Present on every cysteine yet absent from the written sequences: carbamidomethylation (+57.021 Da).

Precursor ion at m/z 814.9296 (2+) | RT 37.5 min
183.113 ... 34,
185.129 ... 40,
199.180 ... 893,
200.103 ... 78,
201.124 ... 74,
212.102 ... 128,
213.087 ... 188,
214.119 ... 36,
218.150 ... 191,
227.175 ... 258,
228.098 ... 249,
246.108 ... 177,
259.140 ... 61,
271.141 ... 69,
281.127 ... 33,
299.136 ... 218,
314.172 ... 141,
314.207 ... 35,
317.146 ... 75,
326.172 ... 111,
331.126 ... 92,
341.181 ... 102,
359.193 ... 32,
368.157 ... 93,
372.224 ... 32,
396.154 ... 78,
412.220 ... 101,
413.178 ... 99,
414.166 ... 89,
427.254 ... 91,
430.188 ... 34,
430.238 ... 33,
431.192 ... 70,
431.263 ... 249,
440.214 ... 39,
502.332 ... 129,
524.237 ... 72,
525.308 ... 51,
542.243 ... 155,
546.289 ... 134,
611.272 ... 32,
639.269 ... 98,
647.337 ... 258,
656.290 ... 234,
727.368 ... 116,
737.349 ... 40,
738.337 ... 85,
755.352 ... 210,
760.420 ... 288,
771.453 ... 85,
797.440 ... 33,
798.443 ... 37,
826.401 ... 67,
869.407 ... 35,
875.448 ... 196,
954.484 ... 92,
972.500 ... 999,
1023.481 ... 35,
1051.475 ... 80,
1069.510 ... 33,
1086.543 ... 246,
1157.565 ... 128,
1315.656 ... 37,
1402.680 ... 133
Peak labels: 218.150 y2 +AK, 431.263 y4 +NV, 546.289 y5 +D, 647.337 y6 +T, 760.420 y7 +L, 875.448 y8 +D, 972.500 y9 +P, 1086.543 y10 +N, 1315.656 y13 +GTA, 1402.680 y14 +S, 227.175 b2 +LI, 314.207 b3 +S, 201.124 y2-NH3, 954.484 y9-H2O, 1069.510 y10-NH3, 525.308 b6-H2O, 199.180 a2, 212.102 int NP, 213.087 int PD, 214.119 int NV, 228.098 int SGT-H2O, 246.108 int SGT, 317.146 int SGTA, 326.172 int PDL, 331.126 int TDN, 359.193 int ISGT, 440.214 int NPDL, 542.243 int PDLTD, 656.290 int PDLTDN
Top candidate: LISGTANPDLTDNVAK, confident
Modified residues: none
Calculated mass: 1627.8417 Da
Mass error: +1.8 ppm
Share of listed intensity explained: 67%
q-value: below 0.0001
Source protein: ribose-phosphate diphosphokinase (LMXM_32_1930, E9B430)
Residues: 38-53
Protein's organism: Leishmania mexicana
Observed mass: 1627.845 Da
Order not shown by the fragments: G4-A6, N13-V14, A15-K16

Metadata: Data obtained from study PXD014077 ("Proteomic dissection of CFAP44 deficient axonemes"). The specimen is from Leishmania mexicana MHOM/GT/2001/U1103. The sample: strain: MHOM/GT/2001/U1103 Cas9 T7; material: flagellar skeletons (axonemes) of promastigotes; genotype: parental (Cas9 T7); extract: detergent- and salt-insoluble flagellar skeleton fraction. The digestion used trypsin. MS2 spectra: HCD, acquired on Q Exactive.